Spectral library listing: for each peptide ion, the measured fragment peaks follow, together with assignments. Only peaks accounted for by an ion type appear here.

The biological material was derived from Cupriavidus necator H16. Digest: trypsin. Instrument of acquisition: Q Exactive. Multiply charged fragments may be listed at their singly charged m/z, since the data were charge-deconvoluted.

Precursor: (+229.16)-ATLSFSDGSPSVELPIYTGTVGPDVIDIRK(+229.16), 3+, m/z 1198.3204
<peaks>
* [120.082, 5] Imm-F
* [136.077, 6] Imm-Y
* [157.098, 4] internal VG
* [167.083, 12] internal SP-H2O
* [183.150, 21] internal LP-CO
* [185.093, 11] internal SP
* [211.145, 17] internal LP
* [229.120, 4] internal VE
* [230.172, 27] tag ion
* [266.152, 15] internal PSV-H2O
* [273.214, 5] a1
* [284.163, 6] internal PSV
* [301.209, 10] b1
* [374.209, 7] internal PIY
* [376.278, 18] y1
* [402.257, 13] b2
* [413.205, 24] internal PSVE
* [515.341, 15] b3
* [526.288, 4] internal PSVEL
* [584.362, 4] b4-H2O
* [602.373, 20] b4
* [628.435, 6] y3-NH3
* [645.464, 92] y3
* [731.429, 4] b5-H2O
* [836.475, 13] b6
* [951.501, 37] b7
* [972.644, 33] y6
* [1008.524, 28] b8
* [1067.561, 19] a9
* [1077.546, 17] b9-H2O
* [1095.556, 100] b9
* [1174.598, 5] b10-H2O
* [1184.723, 18] y8
* [1224.709, 5] y9-NH3
* [1241.747, 48] y9
* [1261.626, 11] b11-H2O
* [1279.636, 14] b11
* [1340.812, 8] y10
* [1360.698, 4] b12-H2O
* [1378.708, 5] b12
* [1441.851, 5] y11
* [1489.743, 5] b13-H2O
* [1507.751, 28] b13
* [1599.935, 22] y13
* [1620.837, 15] b14
* [1762.983, 5] y14
* [1973.131, 49] y16
* [2086.206, 7] y17
* [3592.980, 14] precursor
</peaks>
Probability: 0.99